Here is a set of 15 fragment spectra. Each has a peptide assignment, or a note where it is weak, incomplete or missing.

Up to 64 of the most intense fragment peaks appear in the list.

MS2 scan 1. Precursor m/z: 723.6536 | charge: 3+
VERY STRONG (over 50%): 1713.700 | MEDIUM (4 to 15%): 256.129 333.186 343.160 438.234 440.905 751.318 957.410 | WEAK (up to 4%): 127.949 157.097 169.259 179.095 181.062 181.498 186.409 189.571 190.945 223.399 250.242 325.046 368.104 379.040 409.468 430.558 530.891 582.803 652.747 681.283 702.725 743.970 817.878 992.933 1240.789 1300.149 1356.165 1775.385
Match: SPASLPDATPFTDGGGGGGGDTGR + a sodium ion in place of a proton (+21.982 Da) (site open)
Confidence in the match: 0.40
Could also be: other, probability 0.60
Identified fragments: y3 at 333.186 | y17 2+ at 751.318 | y19 at 1713.700 | y21 2+ at 957.410 | y22 2+ at 992.933 | b3 at 256.129 | b4 at 343.160 | b5-H2O at 438.234 | a2 at 157.097

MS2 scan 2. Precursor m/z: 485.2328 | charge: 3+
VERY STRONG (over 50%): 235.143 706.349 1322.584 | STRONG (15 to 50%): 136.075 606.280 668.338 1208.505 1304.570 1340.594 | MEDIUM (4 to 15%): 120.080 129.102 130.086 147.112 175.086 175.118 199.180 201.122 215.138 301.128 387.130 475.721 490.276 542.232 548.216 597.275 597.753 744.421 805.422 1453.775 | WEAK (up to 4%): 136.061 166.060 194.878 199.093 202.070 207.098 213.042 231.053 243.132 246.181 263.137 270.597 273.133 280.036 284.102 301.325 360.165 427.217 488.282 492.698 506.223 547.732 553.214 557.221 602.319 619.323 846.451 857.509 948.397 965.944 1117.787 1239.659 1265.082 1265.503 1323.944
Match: IESLIQEDQNVK plus a calcium ion in place of two protons (+37.947 Da), site not determined
Confidence in the match: 0.90
Could also be: none found
Identified fragments: y1 at 147.112 | y2 at 246.181 | y4 at 488.282 | y8 2+ at 506.223 | y10 2+ at 606.280 | y11 at 1340.594 | b2 at 243.132 | b10 at 1208.505 | y1-H2O at 129.102 | y1-NH3 at 130.086 | y10-H2O 2+ at 597.275 | y11-H2O at 1322.584 | b8-H2O at 948.397 | a2 at 215.138

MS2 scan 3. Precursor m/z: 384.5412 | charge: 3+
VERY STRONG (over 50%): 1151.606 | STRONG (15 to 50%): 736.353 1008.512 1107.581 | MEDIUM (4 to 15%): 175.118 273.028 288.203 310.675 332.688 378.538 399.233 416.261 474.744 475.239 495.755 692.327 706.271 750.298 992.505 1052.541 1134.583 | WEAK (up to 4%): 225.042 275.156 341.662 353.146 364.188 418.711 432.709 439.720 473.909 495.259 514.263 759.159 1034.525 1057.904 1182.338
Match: VGVITIDQLR, carrying a calcium ion in place of two protons (+37.947 Da) at an undetermined site
Confidence in the match: 0.90
Could also be: none found
Identified fragments: y1 at 175.118 | y2 at 288.203 | y3 at 416.261 | y5 2+ at 341.662 | y9 at 1052.541 | b7 at 736.353 | y3-NH3 at 399.233 | y7-H2O 2+ at 439.720 | y9-H2O at 1034.525 | precursor-H2O 3+ at 378.538 | precursor at 1151.606

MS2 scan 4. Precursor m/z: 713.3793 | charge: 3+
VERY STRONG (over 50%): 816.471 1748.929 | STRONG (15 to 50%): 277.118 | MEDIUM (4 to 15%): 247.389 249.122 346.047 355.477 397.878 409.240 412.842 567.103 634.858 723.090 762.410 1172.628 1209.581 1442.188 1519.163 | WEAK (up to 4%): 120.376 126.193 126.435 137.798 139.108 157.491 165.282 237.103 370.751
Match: EFIPQSGISVEIPINGIFR with a sodium ion in place of a proton (+21.982 Da); the site is not settled
Confidence in the match: 0.40
Could also be: other, probability 0.60
Identified fragments: y7 at 816.471 | y14 2+ at 762.410 | y16 at 1748.929 | b2 at 277.118 | b11 at 1209.581 | a2 at 249.122

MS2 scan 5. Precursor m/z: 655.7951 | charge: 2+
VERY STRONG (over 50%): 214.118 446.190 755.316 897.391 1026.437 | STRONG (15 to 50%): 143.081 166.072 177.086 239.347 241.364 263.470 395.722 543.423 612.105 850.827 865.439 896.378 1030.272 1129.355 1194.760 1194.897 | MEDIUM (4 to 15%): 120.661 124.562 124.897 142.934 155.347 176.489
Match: AAAAEAATSEPAASA and a sodium ion in place of a proton (+21.982 Da), position not fixed by the fragments
Confidence in the match: 0.40
Could also be: other, probability 0.60
Identified fragments: y2 at 177.086 | y8 at 755.316 | y10 at 897.391 | y11 at 1026.437 | b2 at 143.081 | b3 at 214.118

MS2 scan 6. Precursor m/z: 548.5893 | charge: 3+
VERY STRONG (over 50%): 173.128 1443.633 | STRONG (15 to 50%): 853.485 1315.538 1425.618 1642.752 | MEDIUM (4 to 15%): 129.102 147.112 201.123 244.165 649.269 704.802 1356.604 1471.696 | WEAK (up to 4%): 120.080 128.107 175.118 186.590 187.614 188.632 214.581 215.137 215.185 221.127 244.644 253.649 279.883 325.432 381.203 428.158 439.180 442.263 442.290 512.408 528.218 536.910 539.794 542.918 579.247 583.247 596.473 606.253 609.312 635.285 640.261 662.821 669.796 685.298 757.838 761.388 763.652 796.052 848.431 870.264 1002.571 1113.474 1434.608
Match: unidentified

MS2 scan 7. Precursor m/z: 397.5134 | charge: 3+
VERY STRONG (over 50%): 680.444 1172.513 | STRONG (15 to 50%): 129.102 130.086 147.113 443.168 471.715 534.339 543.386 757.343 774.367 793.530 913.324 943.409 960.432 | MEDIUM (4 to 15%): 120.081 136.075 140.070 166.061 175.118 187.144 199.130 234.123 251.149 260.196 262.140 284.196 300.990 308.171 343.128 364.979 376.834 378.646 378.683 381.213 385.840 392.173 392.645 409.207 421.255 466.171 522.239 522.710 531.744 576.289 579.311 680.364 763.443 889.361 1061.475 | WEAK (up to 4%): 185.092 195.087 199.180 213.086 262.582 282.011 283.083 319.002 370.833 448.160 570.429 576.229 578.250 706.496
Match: ETGEYIAELK and a calcium ion in place of two protons (+37.947 Da), position not fixed by the fragments
Confidence in the match: 0.90
Could also be: none found
Identified fragments: y1 at 147.113 | y2 at 260.196 | y6 at 774.367 | y8 at 960.432 | y9 at 1061.475 | y1-H2O at 129.102 | y1-NH3 at 130.086 | y6-NH3 at 757.343 | y6-H2O 2+ at 378.683 | y8-NH3 at 943.409 | y8-H2O 2+ at 471.715 | y9-H2O 2+ at 522.239 | b2-H2O at 213.086 | b8-H2O at 913.324 | imm. Y at 136.075

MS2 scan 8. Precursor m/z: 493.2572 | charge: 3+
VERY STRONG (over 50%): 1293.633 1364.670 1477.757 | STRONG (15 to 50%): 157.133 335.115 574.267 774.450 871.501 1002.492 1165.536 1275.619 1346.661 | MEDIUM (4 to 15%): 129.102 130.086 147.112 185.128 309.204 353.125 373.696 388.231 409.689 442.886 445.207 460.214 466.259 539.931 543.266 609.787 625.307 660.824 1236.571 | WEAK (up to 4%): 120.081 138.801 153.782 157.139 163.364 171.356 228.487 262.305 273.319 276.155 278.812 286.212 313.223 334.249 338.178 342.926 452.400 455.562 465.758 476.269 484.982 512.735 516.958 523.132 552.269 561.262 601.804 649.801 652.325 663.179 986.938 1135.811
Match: LAGVIPNLADTVEK, carrying a calcium ion in place of two protons (+37.947 Da) at an undetermined site
Confidence in the match: 0.30
Could also be: other, probability 0.70
Identified fragments: y1 at 147.112 | y2 at 276.155 | y4 at 476.269 | y9 2+ at 512.735 | y12 at 1293.633 | y13 at 1364.670 | y13 3+ at 455.562 | b2 at 185.128 | b10 at 1002.492 | y1-H2O at 129.102 | y1-NH3 at 130.086 | y12-H2O at 1275.619 | y13-H2O at 1346.661 | a2 at 157.133 | precursor at 1477.757

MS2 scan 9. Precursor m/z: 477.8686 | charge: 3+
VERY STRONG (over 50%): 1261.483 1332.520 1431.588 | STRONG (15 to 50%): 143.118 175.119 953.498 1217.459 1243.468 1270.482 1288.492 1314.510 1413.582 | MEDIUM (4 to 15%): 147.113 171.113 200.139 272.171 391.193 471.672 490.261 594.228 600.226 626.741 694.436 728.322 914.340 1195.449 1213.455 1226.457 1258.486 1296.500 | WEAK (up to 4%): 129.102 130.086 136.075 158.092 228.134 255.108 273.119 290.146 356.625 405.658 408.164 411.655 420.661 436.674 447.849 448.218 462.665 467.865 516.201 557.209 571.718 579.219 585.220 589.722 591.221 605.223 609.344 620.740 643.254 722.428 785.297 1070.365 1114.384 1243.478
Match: VATEESSAEVTDR, carrying a calcium ion in place of two protons (+37.947 Da) at an undetermined site
Confidence in the match: 0.90
Could also be: none found
Source protein: Dehydrin ERD14 (ERD14, P42763)
Identified fragments: y1 at 175.119 | y2 at 290.146 | y3 at 391.193 | y4 at 490.261 | y7 2+ at 408.164 | y9 2+ at 516.201 | y11 at 1261.483 | y12 at 1332.520 | b2 at 171.113 | y1-NH3 at 158.092 | y2-NH3 at 273.119 | y10-H2O 2+ at 571.718 | y11-H2O at 1243.478 | y12-H2O at 1314.510 | a2 at 143.118 | precursor at 1431.588

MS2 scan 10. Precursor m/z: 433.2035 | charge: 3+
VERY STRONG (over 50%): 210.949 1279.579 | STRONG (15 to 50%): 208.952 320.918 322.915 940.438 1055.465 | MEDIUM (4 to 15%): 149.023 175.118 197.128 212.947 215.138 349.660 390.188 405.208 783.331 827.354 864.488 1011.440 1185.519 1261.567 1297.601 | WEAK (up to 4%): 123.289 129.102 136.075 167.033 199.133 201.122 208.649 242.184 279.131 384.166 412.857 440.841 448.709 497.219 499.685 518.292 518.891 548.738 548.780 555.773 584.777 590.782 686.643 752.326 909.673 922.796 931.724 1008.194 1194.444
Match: ELDLEAALTER with a calcium ion in place of two protons (+37.947 Da) (unlocalised)
Confidence in the match: 0.90
Could also be: none found
Identified fragments: y1 at 175.118 | y3 at 405.208 | y4 at 518.292 | y7 at 827.354 | y8 at 940.438 | y9 at 1055.465 | y10 2+ at 584.777 | y10 3+ at 390.188 | a2 at 215.138

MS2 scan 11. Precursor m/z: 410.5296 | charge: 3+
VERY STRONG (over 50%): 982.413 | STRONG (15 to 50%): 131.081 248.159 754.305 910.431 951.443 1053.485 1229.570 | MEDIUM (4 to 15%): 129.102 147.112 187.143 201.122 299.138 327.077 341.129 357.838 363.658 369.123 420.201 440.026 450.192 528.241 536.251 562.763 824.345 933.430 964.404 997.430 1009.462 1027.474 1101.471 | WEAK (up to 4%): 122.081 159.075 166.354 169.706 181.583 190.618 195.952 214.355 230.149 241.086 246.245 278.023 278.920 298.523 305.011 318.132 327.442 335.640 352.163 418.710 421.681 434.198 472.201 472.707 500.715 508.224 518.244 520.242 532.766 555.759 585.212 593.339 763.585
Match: unknown

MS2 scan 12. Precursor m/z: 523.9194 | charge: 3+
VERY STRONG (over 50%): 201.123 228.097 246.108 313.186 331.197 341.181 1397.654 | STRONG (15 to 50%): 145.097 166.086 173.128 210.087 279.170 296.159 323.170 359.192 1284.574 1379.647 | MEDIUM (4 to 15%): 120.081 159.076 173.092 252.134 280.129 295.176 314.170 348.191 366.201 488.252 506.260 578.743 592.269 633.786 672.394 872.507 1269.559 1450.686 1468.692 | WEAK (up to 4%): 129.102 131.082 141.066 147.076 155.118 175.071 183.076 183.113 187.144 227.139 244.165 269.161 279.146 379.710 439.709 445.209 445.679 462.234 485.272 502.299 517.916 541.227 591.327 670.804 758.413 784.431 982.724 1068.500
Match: TALTDNSIVDQGLGK plus a calcium ion in place of two protons (+37.947 Da), site not determined
Confidence in the match: 0.35
Could also be: other, probability 0.65
Identified fragments: y5 at 502.299 | y10 at 1068.500 | y11 2+ at 592.269 | y12 at 1284.574 | y13 at 1397.654 | y14 at 1468.692 | b2 at 173.092 | y1-H2O at 129.102 | y5-NH3 at 485.272 | y12-H2O 2+ at 633.786 | y13-H2O at 1379.647 | y14-H2O at 1450.686 | a2 at 145.097 | precursor-H2O 3+ at 517.916

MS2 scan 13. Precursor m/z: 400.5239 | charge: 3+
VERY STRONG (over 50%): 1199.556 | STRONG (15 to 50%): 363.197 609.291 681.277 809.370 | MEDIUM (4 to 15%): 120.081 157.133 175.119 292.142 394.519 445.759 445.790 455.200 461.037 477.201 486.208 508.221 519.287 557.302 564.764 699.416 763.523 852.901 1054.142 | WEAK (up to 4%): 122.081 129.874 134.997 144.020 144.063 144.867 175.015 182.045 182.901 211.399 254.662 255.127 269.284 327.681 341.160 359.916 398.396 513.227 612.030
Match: AITELDGVTSR plus a calcium ion in place of two protons (+37.947 Da), site not determined
Confidence in the match: 0.90
Could also be: none found
Source protein: Coatomer subunit gamma (At4g34450, Q0WW26)
Identified fragments: y1 at 175.119 | y3 at 363.197 | y5 at 519.287 | y9 2+ at 508.221 | y10 2+ at 564.764 | b6 at 681.277 | a2 at 157.133 | precursor-H2O 3+ at 394.519 | precursor at 1199.556

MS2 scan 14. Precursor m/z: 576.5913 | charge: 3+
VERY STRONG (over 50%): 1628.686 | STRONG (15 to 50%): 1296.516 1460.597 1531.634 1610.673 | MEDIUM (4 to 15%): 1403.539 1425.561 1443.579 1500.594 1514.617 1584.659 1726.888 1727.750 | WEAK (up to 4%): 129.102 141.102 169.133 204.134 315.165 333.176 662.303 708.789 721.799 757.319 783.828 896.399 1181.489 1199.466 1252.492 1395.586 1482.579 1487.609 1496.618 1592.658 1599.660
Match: VPAWATYVQPEDEGK with a calcium ion in place of two protons (+37.947 Da) (unlocalised)
Confidence in the match: 0.30
Could also be: other, probability 0.70
Identified fragments: y2 at 204.134 | y3 at 333.176 | y12 at 1460.597 | y13 at 1531.634 | y14 at 1628.686 | b12 at 1395.586 | y1-H2O at 129.102 | y3-H2O at 315.165 | y12-NH3 at 1443.579 | y12-H2O 2+ at 721.799 | y13-NH3 at 1514.617 | y13-H2O 2+ at 757.319 | y14-H2O at 1610.673 | a2 at 169.133 | precursor at 1727.750

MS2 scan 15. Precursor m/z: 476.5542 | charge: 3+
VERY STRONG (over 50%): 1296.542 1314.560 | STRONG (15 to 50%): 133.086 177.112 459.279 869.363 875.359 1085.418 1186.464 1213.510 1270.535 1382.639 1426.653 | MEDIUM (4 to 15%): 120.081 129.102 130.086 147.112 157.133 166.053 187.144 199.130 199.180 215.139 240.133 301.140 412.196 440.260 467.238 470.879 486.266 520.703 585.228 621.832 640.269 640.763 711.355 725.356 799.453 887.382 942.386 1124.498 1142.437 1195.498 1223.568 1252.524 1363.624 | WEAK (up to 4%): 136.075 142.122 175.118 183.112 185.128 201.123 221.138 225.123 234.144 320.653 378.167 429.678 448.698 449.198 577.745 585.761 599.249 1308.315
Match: unknown

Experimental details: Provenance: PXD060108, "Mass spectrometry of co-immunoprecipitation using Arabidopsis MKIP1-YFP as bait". The sample derives from Arabidopsis thaliana. Co-immunoprecipitation with anti-YFP beads coupled to shotgun proteomics was used to identify proteins bound to the plastid protein MKIP1 in Arabidopsis lines expressing MKIP1-YFP, with untransformed wild-type (Col-0) plants as controls. Three independent experiments with multiple replicate plants were analysed separately. Peptides were generated by digestion with trypsin. Instrument | Q Exactive. These are deconvoluted peaks, so an ion of higher charge, the precursor included, can appear at its 1+ m/z.